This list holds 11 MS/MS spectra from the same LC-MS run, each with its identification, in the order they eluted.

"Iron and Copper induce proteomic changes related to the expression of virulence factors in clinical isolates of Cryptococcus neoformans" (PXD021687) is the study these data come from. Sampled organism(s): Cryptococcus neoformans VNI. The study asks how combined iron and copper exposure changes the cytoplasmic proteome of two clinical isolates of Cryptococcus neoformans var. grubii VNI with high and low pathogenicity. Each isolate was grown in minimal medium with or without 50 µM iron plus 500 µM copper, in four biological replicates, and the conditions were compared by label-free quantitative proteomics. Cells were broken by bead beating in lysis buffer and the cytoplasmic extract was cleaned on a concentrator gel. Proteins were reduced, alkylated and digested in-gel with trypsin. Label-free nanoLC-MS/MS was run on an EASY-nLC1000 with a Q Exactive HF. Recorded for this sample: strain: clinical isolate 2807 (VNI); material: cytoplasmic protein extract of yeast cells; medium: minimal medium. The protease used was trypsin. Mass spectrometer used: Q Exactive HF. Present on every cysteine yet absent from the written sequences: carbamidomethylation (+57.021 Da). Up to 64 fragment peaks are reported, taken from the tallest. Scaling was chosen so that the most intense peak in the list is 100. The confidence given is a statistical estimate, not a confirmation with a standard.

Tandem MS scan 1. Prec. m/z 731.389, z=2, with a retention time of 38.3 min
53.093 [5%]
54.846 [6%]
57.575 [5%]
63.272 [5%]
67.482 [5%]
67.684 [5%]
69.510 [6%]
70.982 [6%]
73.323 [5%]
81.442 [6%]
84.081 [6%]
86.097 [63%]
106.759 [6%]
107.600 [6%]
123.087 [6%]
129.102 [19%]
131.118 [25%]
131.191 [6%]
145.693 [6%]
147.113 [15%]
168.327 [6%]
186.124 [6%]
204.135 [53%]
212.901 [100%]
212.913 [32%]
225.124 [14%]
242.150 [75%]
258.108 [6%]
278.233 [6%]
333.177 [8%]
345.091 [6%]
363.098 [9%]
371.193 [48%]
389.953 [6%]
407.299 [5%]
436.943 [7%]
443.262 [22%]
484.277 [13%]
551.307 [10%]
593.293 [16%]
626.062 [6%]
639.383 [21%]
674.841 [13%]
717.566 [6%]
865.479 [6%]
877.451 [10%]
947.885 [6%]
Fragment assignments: {"imm(K-17)": 84.081, "imm(L/I)": 86.097, "y(1)-18": 129.102, "y(1)": 147.113, "y(2)-18": 186.124, "y(2)": 204.135, "b(2)-17": 225.124, "b(2)": 242.150, "int(QE)": 258.108, "y(3)": 333.177, "b(3)": 371.193, "b(4)": 484.277, "y(5)": 593.293, "y(12)^2+": 674.841, "y(8)": 877.451}
Sequence: IQELTGARPYEGK
How sure: 0.99
Chemical formula: C64H104N18O21; Protein's organism: Cryptococcus neoformans; Neutral mass: 1460.763 Da; Stretches of unproven order: G6-R8, P9-Y10

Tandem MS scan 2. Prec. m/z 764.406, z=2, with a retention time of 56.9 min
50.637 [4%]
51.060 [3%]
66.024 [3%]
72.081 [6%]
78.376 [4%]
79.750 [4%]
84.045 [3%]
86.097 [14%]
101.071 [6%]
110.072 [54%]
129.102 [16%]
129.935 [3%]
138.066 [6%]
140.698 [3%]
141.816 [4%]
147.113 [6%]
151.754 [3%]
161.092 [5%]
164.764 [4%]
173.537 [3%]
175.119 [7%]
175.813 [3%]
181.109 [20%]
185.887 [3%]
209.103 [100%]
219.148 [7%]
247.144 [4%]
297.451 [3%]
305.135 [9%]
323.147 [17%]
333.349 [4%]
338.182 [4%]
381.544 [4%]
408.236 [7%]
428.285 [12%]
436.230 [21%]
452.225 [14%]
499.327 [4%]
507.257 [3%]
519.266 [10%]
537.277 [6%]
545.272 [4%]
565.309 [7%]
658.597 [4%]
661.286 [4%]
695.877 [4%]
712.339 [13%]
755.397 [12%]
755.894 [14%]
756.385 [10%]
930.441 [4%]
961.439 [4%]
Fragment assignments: {"imm(Q-17)": 84.045, "imm(L/I)": 86.097, "imm(Q)": 101.071, "imm(H)": 110.072, "y(1)": 175.119, "a(2)": 181.109, "b(2)": 209.103, "b(3)-18": 305.135, "b(3)": 323.147, "y(2)": 338.182, "a(4)": 408.236, "b(4)": 436.230, "y(3)": 452.225, "b(5)-18": 519.266, "b(5)": 537.277, "y(4)": 565.309, "y(12)^2+": 695.877, "p-18^2+": 755.397, "p-17^2+": 755.894}
Sequence: HANLTANQIINYR
How sure: 0.99
Chemical formula: C66H106N22O20; Protein's organism: Cryptococcus neoformans; Neutral mass: 1526.797 Da; Stretches of unproven order: A6-I9

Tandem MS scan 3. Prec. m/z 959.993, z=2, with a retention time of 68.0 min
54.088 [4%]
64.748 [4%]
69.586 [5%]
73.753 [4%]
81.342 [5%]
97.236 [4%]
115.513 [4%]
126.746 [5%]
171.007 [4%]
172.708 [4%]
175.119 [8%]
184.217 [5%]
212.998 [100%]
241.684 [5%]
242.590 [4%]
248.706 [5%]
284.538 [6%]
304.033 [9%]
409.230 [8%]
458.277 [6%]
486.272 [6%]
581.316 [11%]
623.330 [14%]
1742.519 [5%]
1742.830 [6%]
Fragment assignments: {"y(1)": 175.119, "y(3)": 409.230, "a(5)": 458.277, "b(5)": 486.272, "y(5)": 581.316, "b(6)": 623.330}
Sequence: FGPALHSITEVADTAPHR
How sure: 0.90
Chemical formula: C85H131N25O26; Protein's organism: Cryptococcus neoformans; Neutral mass: 1917.971 Da; Stretches of unproven order: F1-L5, S7-D13, T14-A15, P16-H17

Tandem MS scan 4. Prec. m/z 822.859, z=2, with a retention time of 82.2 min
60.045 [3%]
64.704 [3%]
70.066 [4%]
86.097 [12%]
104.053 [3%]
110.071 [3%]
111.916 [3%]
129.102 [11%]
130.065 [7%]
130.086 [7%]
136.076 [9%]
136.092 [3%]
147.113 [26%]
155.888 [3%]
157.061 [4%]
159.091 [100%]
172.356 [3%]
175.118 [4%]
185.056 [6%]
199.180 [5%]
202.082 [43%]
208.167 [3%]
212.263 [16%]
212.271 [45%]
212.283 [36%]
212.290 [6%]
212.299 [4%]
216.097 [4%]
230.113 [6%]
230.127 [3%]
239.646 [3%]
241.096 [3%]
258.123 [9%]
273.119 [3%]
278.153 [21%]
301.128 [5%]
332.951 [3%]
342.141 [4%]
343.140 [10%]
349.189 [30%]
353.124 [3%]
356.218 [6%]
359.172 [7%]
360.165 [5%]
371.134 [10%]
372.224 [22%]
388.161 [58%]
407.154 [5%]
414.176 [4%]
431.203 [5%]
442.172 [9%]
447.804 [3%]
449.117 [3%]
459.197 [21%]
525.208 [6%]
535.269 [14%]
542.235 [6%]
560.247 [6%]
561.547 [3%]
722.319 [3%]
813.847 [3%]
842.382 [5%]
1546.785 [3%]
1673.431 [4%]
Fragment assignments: {"a(1)": 60.045, "imm(M)": 104.053, "y(1)-18": 129.102, "y(1)-17": 130.086, "imm(Y)": 136.076, "y(1)": 147.113, "imm(W)": 159.091, "b(2)-17": 185.056, "b(2)": 202.082, "int(TN)": 216.097, "int(WA-28)": 230.127, "int(WA)": 258.123, "y(2)": 278.153, "int(NW)": 301.128, "y(3)": 349.189, "int(WAT)": 359.172, "a(3)": 360.165, "b(3)-17": 371.134, "b(3)": 388.161, "a(4)": 431.203, "b(4)-17": 442.172, "b(4)": 459.197, "y(4)": 535.269, "b(5)-18": 542.235, "b(5)": 560.247, "y(12)^2+": 722.319, "p-18^2+": 813.847, "y(7)": 842.382}
Sequence: SNWATNEGSYWAMK
How sure: 0.99
Chemical formula: C73H101N19O23S; Protein's organism: Cryptococcus neoformans; Neutral mass: 1643.703 Da; Stretches of unproven order: S1-N2, N6-E7, G8-Y10

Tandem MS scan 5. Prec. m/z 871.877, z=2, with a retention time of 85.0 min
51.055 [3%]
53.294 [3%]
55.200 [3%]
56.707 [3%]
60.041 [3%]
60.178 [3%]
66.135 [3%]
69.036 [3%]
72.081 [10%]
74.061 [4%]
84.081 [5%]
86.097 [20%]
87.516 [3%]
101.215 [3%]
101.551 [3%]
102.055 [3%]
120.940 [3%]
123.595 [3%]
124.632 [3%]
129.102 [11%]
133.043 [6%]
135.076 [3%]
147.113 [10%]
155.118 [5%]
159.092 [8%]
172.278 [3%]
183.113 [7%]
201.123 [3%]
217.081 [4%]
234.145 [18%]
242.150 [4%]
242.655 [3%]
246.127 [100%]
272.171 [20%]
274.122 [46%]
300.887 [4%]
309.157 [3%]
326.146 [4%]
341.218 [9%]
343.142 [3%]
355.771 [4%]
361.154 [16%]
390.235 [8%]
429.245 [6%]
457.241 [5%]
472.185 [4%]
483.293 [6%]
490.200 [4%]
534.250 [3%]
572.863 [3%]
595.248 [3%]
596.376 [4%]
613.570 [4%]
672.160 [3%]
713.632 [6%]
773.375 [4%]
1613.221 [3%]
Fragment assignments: {"imm(V)": 72.081, "imm(K-17)": 84.081, "imm(L/I)": 86.097, "imm(E)": 102.055, "y(1)-18": 129.102, "a(1)": 133.043, "y(1)": 147.113, "int(IS-18)": 183.113, "int(IS)": 201.123, "int(SE)": 217.081, "y(2)": 234.145, "a(2)": 246.127, "b(2)": 274.122, "b(3)-18": 343.142, "b(3)": 361.154, "y(4)": 390.235, "b(4)-18": 472.185, "b(4)": 490.200}
Sequence: CISEDELEDFDGVSK
How sure: 0.90
Chemical formula: C72H111N17O31S; Protein's organism: Cryptococcus neoformans; Neutral mass: 1741.739 Da; Stretches of unproven order: C1-I2, D5-D11, G12-V13

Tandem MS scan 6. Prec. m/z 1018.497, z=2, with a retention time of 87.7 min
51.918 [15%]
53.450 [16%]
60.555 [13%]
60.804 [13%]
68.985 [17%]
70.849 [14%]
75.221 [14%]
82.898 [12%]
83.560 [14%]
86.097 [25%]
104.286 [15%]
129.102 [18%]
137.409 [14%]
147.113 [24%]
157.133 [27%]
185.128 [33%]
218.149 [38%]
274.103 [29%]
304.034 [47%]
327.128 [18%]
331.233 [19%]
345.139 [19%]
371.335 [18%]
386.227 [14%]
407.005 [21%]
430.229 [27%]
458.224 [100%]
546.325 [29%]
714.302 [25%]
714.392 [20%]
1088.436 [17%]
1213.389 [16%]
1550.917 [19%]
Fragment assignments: {"imm(L/I)": 86.097, "y(1)-18": 129.102, "y(1)": 147.113, "a(2)": 157.133, "b(2)": 185.128, "y(2)": 218.149, "int(GDT)": 274.103, "y(3)": 331.233, "a(5)": 430.229, "b(5)": 458.224, "y(5)": 546.325}
Sequence: ALGDTPETEYQDGLSQIAK
How sure: 0.90
Chemical formula: C87H138N22O34; Protein's organism: Cryptococcus neoformans; Neutral mass: 2034.979 Da; Stretches of unproven order: A1-L2, G3-T5, P6-L14, S15-Q16

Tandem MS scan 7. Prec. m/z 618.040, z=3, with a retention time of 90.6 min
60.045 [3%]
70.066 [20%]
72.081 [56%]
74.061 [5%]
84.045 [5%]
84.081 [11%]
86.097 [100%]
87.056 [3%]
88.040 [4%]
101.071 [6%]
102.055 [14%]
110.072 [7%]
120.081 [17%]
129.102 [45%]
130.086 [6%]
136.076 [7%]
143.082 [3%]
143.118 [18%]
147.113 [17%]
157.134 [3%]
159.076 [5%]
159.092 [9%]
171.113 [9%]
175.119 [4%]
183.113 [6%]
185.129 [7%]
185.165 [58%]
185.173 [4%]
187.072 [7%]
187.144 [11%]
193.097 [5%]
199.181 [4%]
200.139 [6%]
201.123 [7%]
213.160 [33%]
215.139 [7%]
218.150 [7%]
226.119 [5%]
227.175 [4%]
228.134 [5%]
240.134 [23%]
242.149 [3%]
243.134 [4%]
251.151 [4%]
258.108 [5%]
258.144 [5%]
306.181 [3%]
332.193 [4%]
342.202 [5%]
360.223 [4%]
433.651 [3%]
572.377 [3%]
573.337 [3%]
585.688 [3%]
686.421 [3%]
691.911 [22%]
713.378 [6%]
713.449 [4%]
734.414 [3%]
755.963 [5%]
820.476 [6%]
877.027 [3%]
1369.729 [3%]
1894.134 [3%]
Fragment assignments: {"imm(P)": 70.066, "imm(V)": 72.081, "y(1)^2+": 74.061, "imm(E-18)": 84.045, "imm(K-17)": 84.081, "imm(L/I)": 86.097, "imm(D)": 88.040, "imm(E)": 102.055, "y(1)-18": 129.102, "y(1)-17": 130.086, "int(GL-28)": 143.118, "y(1)": 147.113, "int(EG-28)": 159.076, "int(GL)": 171.113, "a(2)": 185.165, "int(EG)": 187.072, "int(LT-28)": 187.144, "int(LL-28)": 199.181, "y(2)-18": 200.139, "y(2)-17": 201.123, "b(2)": 213.160, "int(LT)": 215.139, "y(2)": 218.150, "int(LL)": 227.175, "int(IE)": 243.134, "b(3)": 342.202, "y(14)^2+": 755.963, "y(15)^2+": 820.476, "y(16)^2+": 877.027}
Sequence: VIEGLLTLDPGRRLTAK
How sure: 0.90
Chemical formula: C82H146N24O24; Protein's organism: Cryptococcus neoformans; Neutral mass: 1851.098 Da; Stretches of unproven order: G4-T15

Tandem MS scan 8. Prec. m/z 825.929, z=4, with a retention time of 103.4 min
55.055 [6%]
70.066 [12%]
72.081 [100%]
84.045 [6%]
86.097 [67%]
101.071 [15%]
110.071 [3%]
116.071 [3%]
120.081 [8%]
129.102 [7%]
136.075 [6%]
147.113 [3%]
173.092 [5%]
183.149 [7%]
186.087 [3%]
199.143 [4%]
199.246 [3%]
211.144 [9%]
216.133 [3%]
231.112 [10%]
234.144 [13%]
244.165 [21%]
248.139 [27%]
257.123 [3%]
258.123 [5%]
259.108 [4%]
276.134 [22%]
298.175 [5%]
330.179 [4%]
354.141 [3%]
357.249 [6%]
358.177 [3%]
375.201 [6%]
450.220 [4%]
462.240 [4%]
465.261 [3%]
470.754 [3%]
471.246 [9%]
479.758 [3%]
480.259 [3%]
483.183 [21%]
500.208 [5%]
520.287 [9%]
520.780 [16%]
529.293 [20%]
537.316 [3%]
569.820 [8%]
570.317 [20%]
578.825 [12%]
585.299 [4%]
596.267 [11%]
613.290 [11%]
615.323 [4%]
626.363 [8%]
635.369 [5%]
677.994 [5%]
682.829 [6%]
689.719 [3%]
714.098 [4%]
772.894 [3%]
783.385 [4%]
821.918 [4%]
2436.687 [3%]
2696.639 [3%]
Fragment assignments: {"imm(P)": 70.066, "imm(V)": 72.081, "imm(E-18)": 84.045, "imm(L/I)": 86.097, "a(1)": 101.071, "imm(H)": 110.071, "imm(F)": 120.081, "y(1)-18": 129.102, "imm(Y)": 136.075, "y(1)": 147.113, "y(3)-18^2+": 173.092, "int(LP-28)": 183.149, "int(VV)": 199.143, "int(LP)": 211.144, "y(2)-18": 216.133, "y(2)": 234.144, "a(2)": 248.139, "b(2)-18": 258.123, "b(2)-17": 259.108, "b(2)": 276.134, "int(PLS)": 298.175, "b(3)-17": 358.177, "b(3)": 375.201, "y(4)": 450.220, "b(8)-18^2+": 470.754, "b(8)-17^2+": 471.246, "b(8)^2+": 479.758, "b(8)^2+ 13C": 480.259, "b(9)-18^2+": 520.287, "b(9)-17^2+": 520.780, "b(9)^2+": 529.293, "b(10)-18^2+": 569.820, "b(10)-17^2+": 570.317, "b(10)^2+": 578.825, "y(5)": 613.290, "b(5)-17": 615.323, "b(11)-18^2+": 626.363, "b(11)^2+": 635.369, "y(19)^3+": 677.994, "y(7)": 783.385}
Sequence: QFVTRPTQVVLPLSPNHGIFGNDGLYSESK
How sure: 0.90
Chemical formula: C149H230N40O45; Protein's organism: Cryptococcus neoformans; Neutral mass: 3299.687 Da; Stretches of unproven order: Q1-F2, T4-Q8, P12-D23, G24-L25, S27-E28

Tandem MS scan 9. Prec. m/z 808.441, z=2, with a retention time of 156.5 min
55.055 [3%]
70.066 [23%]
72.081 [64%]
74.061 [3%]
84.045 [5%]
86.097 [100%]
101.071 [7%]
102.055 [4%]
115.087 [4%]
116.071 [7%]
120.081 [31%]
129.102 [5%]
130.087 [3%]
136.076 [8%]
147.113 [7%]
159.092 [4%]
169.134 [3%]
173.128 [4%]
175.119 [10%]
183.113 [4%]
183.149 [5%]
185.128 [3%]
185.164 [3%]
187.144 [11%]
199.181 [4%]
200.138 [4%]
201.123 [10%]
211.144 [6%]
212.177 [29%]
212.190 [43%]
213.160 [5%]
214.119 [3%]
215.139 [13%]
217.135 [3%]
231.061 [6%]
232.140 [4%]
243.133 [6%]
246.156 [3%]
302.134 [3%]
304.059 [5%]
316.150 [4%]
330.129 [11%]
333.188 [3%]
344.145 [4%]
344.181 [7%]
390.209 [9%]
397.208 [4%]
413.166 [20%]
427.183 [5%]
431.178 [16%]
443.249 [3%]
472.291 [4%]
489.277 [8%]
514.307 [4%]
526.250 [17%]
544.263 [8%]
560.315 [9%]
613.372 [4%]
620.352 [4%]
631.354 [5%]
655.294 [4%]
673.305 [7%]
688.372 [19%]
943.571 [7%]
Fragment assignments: {"imm(P)": 70.066, "imm(V)": 72.081, "imm(T)": 74.061, "imm(E-18)": 84.045, "imm(L/I)": 86.097, "imm(E)": 102.055, "imm(F)": 120.081, "int(VT-28)": 173.128, "y(1)": 175.119, "int(VT-18)": 183.113, "int(PI-28)": 183.149, "int(LA)": 185.128, "int(TL-28)": 187.144, "int(VT)": 201.123, "int(PI)": 211.144, "int(TL)": 215.139, "b(2)": 231.061, "int(LE)": 243.133, "y(2)": 246.156, "a(3)": 302.134, "int(DVT)": 316.150, "b(3)": 330.129, "int(TLE)": 344.181, "b(4)-18": 413.166, "b(4)": 431.178, "int(VTLE)": 443.249, "y(8)^2+": 472.291, "y(4)-17": 489.277, "b(5)-18": 526.250, "b(5)": 544.263, "y(5)": 620.352, "b(6)-18": 655.294, "b(6)": 673.305, "y(8)": 943.571}
Sequence: DDVTLEPILNFLAR
How sure: 0.99
Chemical formula: C73H118N18O23; Protein's organism: Cryptococcus neoformans; Neutral mass: 1614.867 Da; Stretches of unproven order: P7-L9, N10-L12

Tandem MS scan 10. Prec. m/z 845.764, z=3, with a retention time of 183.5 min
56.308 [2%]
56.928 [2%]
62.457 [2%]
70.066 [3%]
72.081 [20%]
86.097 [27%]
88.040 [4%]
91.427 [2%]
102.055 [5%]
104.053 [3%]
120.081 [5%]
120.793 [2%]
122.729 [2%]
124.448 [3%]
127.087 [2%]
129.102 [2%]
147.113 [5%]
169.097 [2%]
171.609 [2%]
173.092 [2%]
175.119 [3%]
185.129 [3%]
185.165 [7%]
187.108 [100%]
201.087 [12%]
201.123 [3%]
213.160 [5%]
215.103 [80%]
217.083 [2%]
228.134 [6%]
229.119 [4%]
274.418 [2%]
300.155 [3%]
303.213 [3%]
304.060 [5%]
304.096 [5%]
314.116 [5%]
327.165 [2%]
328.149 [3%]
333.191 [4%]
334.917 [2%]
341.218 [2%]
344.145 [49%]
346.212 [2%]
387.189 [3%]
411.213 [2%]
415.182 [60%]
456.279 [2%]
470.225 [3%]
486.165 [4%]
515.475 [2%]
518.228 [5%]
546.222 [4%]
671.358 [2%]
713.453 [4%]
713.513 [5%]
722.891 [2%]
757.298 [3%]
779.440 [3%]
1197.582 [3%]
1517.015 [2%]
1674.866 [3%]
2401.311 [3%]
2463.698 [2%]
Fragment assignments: {"imm(V)": 72.081, "imm(L/I)": 86.097, "a(1)": 88.040, "imm(E)": 102.055, "imm(M)": 104.053, "imm(F)": 120.081, "int(EA-28)": 173.092, "y(1)": 175.119, "a(2)": 187.108, "int(EA)": 201.087, "int(SL)": 201.123, "b(2)": 215.103, "int(VE)": 229.119, "int(VEA)": 300.155, "y(2)": 303.213, "int(MGD)": 304.096, "b(3)": 344.145, "a(4)": 387.189, "b(4)": 415.182, "a(5)": 518.228, "b(5)": 546.222, "y(13)^2+": 722.891}
Sequence: DVEAMGDFLLEQLTSLGVNAEKR
How sure: 0.90
Chemical formula: C109H179N29O38S; Protein's organism: Cryptococcus neoformans; Neutral mass: 2534.270 Da; Stretches of unproven order: D1-V2, G6-L10, E11-E21

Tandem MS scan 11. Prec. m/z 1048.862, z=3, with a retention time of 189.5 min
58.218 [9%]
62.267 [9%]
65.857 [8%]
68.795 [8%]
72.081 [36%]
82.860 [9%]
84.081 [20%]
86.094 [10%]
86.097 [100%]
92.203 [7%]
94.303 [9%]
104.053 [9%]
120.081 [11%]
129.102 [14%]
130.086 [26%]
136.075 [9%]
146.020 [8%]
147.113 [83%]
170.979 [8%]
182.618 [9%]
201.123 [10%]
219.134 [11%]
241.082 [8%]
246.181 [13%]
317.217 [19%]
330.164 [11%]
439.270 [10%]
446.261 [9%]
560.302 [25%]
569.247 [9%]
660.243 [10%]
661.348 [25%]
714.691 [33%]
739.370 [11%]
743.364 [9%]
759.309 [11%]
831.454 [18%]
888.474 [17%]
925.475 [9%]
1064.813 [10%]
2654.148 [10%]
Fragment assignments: {"imm(V)": 72.081, "imm(K-17)": 84.081, "imm(L/I)": 86.097, "imm(M)": 104.053, "y(1)-18": 129.102, "y(1)-17": 130.086, "y(1)": 147.113, "int(IS)": 201.123, "y(2)": 246.181, "y(3)": 317.217, "int(ISE)": 330.164, "y(4)": 446.261, "y(5)": 560.302, "b(7)": 660.243, "y(6)": 661.348, "y(14)^2+": 739.370, "b(8)": 759.309, "y(8)": 831.454, "y(9)": 888.474}
Sequence: GDGSDEVVLLVNDLGAISELEMGGLTNEAVK
How sure: 0.90
Chemical formula: C133H222N34O51S; Protein's organism: Cryptococcus neoformans; Neutral mass: 3143.564 Da; Stretches of unproven order: G1-V7, L9-I17, S18-M22, G24-L25